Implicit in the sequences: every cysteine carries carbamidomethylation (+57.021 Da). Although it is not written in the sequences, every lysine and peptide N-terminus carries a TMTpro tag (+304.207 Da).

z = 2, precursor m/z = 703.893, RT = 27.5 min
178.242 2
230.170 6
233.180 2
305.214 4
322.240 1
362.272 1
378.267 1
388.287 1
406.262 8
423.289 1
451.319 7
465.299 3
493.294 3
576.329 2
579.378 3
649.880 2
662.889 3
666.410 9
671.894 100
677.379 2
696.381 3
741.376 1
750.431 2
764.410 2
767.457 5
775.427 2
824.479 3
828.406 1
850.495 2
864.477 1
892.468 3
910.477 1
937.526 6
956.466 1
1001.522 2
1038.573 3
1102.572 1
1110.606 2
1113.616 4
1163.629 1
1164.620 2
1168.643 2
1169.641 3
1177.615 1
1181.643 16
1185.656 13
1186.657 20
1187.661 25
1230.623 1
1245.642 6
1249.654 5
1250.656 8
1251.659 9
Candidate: TSM[Oxidation]TSQK, highly likely
Modified residues: oxidation on M3; Chemical formula: C46[13C]14H105N11[15N]4O20S; Backbone bonds with an ion: 6 of 6; From protein: Transforming acidic coiled-coil-containing protein 1 (TACC1, O75410); Position in protein: 659-665; Protein's organism: Homo sapiens; Neutral mass: 1405.771 Da
Identified fragments: 671.894 [parent-CH4SO++]; 666.410 [y3+]; 406.262 [b1+]; 451.319 [y1+]; 937.526 [y6-CH4SO+]; 767.457 [y4+]; 305.214 [intact tag]; 892.468 [b6-CH4SO+]; 465.299 [a2+]; 493.294 [b2+]; 579.378 [y2+]; 764.410 [b5-CH4SO+]; 850.495 [y5-CH4SO+]; 750.431 [y4-NH3+]; 677.379 [b4-CH4SO+]; 1001.522 [y6+]; 576.329 [b3-CH4SO+]; 956.466 [b6+]; 741.376 [b4+]; 378.267 [a1+]; 828.406 [b5+]

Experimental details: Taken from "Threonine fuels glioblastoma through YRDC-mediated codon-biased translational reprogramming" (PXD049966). Taxonomy: Homo sapiens. The sample: strain: GSC456; material: glioblastoma stem cells; health: glioblastoma; fraction: 04. Digest: trypsin. Which instrument and fragmentation? Orbitrap Fusion Lumos and HCD.